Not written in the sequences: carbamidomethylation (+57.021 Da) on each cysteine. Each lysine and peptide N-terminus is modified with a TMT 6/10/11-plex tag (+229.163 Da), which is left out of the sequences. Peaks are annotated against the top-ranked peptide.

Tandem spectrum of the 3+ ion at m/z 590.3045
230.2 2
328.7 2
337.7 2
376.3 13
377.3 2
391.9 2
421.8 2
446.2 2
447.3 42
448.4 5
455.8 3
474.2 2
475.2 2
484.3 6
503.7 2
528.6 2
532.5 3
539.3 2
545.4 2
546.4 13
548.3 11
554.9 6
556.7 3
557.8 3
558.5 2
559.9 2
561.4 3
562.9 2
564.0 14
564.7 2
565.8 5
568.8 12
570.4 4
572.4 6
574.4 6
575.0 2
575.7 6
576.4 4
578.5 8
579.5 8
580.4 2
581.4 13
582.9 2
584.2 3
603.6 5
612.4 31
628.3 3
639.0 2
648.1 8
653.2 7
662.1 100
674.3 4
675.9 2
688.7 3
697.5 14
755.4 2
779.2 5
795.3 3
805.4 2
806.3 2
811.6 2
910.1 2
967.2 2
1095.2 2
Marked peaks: y1 at 376.3, y2 at 447.3, y3 at 546.4, b6²⁺ at 455.8, b7²⁺ at 484.3, b8²⁺ at 548.3, b9²⁺ at 612.4, b10²⁺ at 662.1, b11²⁺ at 697.5, b7-H2O²⁺ at 475.2, y1 13C at 377.3, y2 13C at 448.4
Top candidate: EGDTM(ox)MGQQVAK
Conf.: 55%
Could also be: EGDTMM(ox)GQQVAK (confidence 45%)
Organism: Homo sapiens | Neutral mass: 1767.892 Da

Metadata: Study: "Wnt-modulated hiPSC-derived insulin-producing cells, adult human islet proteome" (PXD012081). Organism of origin: Homo sapiens. Experimental condition: run type: fraction series; material: hiPSC-derived pancreatic endocrine cells and adult pancreatic islets (mixed in TMT pool); extract: basic pH reversed-phase peptide fraction. Proteins were cut into peptides with trypsin. Acquired on Orbitrap Fusion with CID. Low-resolution MS/MS; allow 0.5 m/z on fragment masses.